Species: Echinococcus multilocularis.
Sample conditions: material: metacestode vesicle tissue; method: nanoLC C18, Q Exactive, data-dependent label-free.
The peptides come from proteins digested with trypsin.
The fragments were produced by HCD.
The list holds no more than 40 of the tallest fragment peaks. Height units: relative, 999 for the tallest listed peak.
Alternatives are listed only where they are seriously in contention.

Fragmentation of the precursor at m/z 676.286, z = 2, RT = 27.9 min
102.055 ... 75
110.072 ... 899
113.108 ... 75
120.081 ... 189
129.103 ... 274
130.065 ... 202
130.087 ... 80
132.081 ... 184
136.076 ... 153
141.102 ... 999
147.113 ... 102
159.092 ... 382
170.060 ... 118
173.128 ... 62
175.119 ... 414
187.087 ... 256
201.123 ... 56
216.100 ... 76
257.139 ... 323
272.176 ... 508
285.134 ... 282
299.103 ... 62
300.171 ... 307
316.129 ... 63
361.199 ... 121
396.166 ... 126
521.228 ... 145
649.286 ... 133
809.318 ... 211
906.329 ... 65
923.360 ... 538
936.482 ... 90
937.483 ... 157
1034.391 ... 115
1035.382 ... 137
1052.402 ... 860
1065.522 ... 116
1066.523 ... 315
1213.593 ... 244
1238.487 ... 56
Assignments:
102.055 → imm. E
159.092 → imm. W
175.119 → y1
272.176 → a2
300.171 → b2
316.129 → int WE
361.199 → y2
521.228 → y3
649.286 → y4
809.318 → y5
906.329 → y6-NH3
923.360 → y6
1034.391 → y7-H2O
1035.382 → y7-NH3
1052.402 → y7
1238.487 → y8
Candidate: LWENC(cam)QC(cam)WR
Probability: 0.99
Mods: carbamidomethylation on C5 and carbamidomethylation on C7
Chemical formula: C58H82N18O16S2
Monoisotopic mass: 1350.5598 Da
Matched intensity: 43%
Bonds covered: 8 of 8
Species: Echinococcus multilocularis
Neutral mass: 1350.557 Da
Order taken from the database: none